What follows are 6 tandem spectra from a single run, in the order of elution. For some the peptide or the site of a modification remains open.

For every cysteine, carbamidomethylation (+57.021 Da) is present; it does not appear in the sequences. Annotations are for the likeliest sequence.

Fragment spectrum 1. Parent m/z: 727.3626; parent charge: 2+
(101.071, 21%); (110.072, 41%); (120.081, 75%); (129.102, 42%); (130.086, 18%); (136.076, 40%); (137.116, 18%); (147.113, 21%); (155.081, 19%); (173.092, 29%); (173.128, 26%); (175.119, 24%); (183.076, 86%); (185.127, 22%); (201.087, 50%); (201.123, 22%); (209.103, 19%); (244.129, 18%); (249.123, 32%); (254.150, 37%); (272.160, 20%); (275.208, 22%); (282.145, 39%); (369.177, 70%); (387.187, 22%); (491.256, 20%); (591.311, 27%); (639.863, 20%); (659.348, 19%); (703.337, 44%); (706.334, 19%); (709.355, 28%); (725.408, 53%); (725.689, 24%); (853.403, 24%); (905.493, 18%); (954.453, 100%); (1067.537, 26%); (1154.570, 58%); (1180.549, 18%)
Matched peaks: 147.113 y1 +K, 275.208 y2 +K, 591.311 y5 +NSD, 706.334 y6 +D, 853.403 y7 +F, 954.453 y8 +T, 1067.537 y9 +I, 1154.570 y10 +S, 201.087 b2 +[Acetyl]-AS, 387.187 b4 +VS, 129.102 y1-H2O, 130.086 y1-NH3, 183.076 b2-H2O, 282.145 b3-H2O, 369.177 b4-H2O, 173.092 a2, 272.160 a3, 173.128 internal SI-CO, 201.123 internal SI, 244.129 internal DK, 249.123 internal TF, 120.081 immonium F
Peptide candidates:
1) [Acetyl]-ASVSITFDNSDKK: 0.99
Calculated monoisotopic mass: 1452.7096 Da; Mass error: +0.7 ppm; Explained intensity: 63%

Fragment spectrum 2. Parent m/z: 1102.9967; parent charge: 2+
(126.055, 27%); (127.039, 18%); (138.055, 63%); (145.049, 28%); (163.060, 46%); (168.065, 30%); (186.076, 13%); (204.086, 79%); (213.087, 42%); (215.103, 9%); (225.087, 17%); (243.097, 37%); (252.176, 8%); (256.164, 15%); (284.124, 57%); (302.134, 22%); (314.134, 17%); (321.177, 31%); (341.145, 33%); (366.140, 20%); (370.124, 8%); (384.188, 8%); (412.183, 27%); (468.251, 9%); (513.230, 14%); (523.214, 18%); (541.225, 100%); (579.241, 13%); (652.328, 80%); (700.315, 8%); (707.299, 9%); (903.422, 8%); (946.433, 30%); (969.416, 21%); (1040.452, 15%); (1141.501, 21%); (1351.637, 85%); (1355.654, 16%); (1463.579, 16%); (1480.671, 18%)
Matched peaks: 321.177 y3 +SSK, 652.328 y6 +PAY, 969.416 y9 +DSD, 1040.452 y10 +A, 1141.501 y11 +T, 1351.637 y13 +PI, 1480.671 y14 +E, 946.433 y19²⁺, 243.097 b2 +[Acetyl]-EA, 314.134 b3 +A, 225.087 b2-H2O, 579.241 b6-H2O, 707.299 b8-H2O, 215.103 a2, 284.124 internal APD, 341.145 internal PDAG, 412.183 internal PDAGA, 541.225 internal PDAGAE
Peptide candidates:
1) [Acetyl]-EAAPDAGAEPITADSDPAYSSK: 0.90
Calculated monoisotopic mass: 2203.9757 Da; Mass error: +1.4 ppm; Explained intensity: 55%

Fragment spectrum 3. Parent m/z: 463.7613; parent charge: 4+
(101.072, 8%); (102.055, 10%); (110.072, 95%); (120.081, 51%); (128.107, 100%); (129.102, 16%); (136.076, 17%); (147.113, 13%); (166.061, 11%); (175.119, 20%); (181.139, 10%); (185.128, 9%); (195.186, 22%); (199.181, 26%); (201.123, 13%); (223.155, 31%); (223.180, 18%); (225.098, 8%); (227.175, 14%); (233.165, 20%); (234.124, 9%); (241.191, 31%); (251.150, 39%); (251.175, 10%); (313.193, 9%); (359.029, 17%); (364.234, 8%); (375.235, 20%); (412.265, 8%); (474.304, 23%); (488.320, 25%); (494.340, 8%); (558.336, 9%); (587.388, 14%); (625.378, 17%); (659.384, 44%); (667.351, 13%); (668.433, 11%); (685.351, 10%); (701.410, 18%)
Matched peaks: 175.119 y1 +R, 375.235 y3 +LS, 488.320 y4 +L, 625.378 y5 +H, 313.193 y5²⁺, 667.351 y12²⁺, 251.175 b2-H2O, 128.107 a1, 241.191 a2, 364.234 internal LHI, 101.072 immonium Q, 110.072 immonium H
Peptide candidates:
1) [Acetyl]-LLHIHSADGQLHLLSR: 0.90
Calculated monoisotopic mass: 1851.0115 Da; Mass error: +2.5 ppm; Explained intensity: 42%

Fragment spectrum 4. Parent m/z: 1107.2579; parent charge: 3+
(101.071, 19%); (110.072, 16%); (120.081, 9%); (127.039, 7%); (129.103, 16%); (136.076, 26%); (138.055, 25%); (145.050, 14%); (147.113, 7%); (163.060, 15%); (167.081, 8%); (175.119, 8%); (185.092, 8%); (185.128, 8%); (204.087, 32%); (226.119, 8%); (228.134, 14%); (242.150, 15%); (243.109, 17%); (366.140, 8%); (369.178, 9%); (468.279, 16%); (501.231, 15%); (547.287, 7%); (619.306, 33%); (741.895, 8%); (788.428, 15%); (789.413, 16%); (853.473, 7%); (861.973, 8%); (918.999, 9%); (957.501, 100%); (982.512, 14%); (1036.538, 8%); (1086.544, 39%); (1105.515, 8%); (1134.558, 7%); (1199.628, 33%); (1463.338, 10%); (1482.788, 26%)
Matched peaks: 147.113 y1 +K, 619.306 y7, 789.413 y9 +AV, 957.501 y11 +PA, 1086.544 y12 +E, 1199.628 y13 +L, 1482.788 y16 +PSV, 741.895 y16²⁺, 861.973 b17²⁺, 918.999 b18²⁺ +N, 129.103 y1-H2O, 101.071 a1, 167.081 internal PS-H2O, 185.092 internal PS, 185.128 internal LA, 228.134 internal GAV, 242.150 internal LQ, 243.109 internal QN, 369.178 internal EPAA
Peptide candidates:
1) QTSLAGEKPTLGAVLQQNPSVLEPAAVGGEAASK selected as M+1: 0.60
2) something else: 0.40

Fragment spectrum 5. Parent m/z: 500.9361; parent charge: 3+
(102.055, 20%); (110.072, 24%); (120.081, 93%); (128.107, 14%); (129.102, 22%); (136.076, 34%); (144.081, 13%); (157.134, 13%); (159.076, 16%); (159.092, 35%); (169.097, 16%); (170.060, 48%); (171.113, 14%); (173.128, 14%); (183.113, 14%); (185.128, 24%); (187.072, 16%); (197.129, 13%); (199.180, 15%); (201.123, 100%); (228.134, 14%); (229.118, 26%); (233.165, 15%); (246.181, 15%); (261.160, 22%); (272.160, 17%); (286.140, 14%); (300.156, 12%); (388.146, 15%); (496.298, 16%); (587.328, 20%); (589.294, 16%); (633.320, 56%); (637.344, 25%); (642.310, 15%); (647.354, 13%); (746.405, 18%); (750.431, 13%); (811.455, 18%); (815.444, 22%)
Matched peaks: 246.181 y2 +VK, 633.320 y6, 746.405 y7 +I, 229.118 b2 +DL, 286.140 b3 +G, 642.310 b7, 129.102 y1-H2O, 201.123 a2, 228.134 internal IGG, 272.160 internal IGT, 300.156 internal LGE, 388.146 internal GTND, 102.055 immonium E
Peptide candidates:
1) DLGEIGGIIGTNDVK: 0.90
Calculated monoisotopic mass: 1499.7831 Da; Mass error: +2.2 ppm; Explained intensity: 37%

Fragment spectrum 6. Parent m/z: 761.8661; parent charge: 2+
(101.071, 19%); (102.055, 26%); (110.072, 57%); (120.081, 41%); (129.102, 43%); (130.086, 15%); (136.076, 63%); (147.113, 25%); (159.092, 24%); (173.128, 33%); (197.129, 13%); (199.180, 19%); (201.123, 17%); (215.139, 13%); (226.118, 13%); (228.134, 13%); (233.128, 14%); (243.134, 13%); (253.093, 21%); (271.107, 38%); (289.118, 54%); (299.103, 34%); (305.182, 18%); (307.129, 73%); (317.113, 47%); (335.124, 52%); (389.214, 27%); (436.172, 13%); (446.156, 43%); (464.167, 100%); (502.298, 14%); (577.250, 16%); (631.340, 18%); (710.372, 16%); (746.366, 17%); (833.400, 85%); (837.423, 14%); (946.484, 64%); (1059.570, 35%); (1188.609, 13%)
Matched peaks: 147.113 y1 +K, 389.214 y3 +NQ, 502.298 y4 +L, 631.340 y5 +E, 746.366 y6 +D, 833.400 y7 +S, 946.484 y8 +L, 1059.570 y9 +L, 1188.609 y10 +E, 335.124 b2 +[Acetyl]-EY, 464.167 b3 +E, 577.250 b4 +L, 129.102 y1-H2O, 130.086 y1-NH3, 317.113 b2-H2O, 446.156 b3-H2O, 307.129 a2, 436.172 a3, 173.128 internal LS-CO, 201.123 internal LS, 215.139 internal EL-CO, 228.134 internal LN, 243.134 internal EL, 101.071 immonium Q, 102.055 immonium E, 136.076 immonium Y
Peptide candidates:
1) [Acetyl]-EYELLSDELNQK: 0.99
Calculated monoisotopic mass: 1521.7199 Da; Mass error: -1.5 ppm; Explained intensity: 70%

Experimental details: The origin of the sample is Homo sapiens. Sample details: strain: SH-SY5Y; material: cells; genotype: tetracycline-inducible TrkA expression, induced; treatment: NGF, unstimulated control (SILAC mix); method: Q Exactive, triple SILAC labelling; extract: whole proteome, fractionated; silac time points: 0, 24, 48 h; fraction: F2. The protease here was trypsin. Which fragmentation method? HCD.